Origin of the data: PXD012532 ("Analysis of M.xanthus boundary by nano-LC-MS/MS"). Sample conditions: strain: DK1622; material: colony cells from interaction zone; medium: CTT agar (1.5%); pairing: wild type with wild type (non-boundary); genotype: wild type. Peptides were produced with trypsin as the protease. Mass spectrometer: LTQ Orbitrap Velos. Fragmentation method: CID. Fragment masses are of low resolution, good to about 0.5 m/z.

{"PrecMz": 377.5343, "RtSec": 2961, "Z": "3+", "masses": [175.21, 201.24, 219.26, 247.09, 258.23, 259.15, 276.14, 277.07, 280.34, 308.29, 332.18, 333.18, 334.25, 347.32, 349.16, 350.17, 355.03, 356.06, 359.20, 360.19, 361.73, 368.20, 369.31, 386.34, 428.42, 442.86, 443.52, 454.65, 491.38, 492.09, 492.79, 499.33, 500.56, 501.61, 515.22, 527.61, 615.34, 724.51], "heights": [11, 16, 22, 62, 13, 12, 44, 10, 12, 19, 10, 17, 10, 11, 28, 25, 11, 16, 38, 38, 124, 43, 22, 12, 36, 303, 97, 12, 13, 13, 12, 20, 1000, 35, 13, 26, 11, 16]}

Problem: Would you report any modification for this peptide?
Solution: No reportable modification.

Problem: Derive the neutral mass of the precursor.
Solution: 1129.581 Da, where the mass equals 3 times (m/z − 1.00728).

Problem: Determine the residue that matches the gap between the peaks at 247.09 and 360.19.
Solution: Here the gap is 113.10, a match for leucine or isoleucine (L/I) with its residue mass of 113.08.

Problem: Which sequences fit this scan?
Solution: MDIRPIEEK (very high)

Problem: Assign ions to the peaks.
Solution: 276.14 (y2) | 442.86 (y7 2+) | 500.56 (y8 2+) | 247.09 (b2) | 360.19 (b3) | 428.42 (b7 2+) | 219.26 (a2)

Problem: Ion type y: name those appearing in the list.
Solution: y2, y7 and y8.